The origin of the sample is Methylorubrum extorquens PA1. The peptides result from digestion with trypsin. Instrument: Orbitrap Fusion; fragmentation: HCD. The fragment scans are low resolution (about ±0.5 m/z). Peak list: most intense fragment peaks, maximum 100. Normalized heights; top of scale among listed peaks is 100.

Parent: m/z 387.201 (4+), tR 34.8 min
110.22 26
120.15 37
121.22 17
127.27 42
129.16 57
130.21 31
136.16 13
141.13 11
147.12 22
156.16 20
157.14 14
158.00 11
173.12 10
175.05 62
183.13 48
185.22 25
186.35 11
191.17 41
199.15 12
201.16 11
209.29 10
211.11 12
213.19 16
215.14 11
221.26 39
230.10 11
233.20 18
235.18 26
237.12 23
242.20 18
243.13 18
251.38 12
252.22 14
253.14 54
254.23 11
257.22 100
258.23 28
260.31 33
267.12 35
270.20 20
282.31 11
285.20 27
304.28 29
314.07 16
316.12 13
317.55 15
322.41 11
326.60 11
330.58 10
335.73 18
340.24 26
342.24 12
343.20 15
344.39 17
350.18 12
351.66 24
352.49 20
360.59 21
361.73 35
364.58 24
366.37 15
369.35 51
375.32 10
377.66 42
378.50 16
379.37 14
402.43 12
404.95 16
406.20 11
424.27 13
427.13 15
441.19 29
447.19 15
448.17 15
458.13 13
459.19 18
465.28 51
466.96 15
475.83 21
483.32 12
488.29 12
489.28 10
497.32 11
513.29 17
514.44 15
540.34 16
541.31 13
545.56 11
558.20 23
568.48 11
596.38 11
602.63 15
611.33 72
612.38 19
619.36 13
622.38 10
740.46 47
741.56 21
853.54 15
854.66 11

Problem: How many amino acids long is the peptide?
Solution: Length: 13 residues.

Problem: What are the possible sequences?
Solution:
1. LVHDMPLEAVHER | 99%

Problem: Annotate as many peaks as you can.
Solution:
y1: 175.05
y2: 304.28
y3: 441.19
y3^2: 221.26
y4: 540.34
y5: 611.33
y6: 740.46
y7: 853.54
y8^2: 475.83
b2: 213.19
b3: 350.18
b4: 465.28
b5: 596.38
a2: 185.22
immonium H: 110.22
y5+i: 612.38
y6+i: 741.56
y7+i: 854.66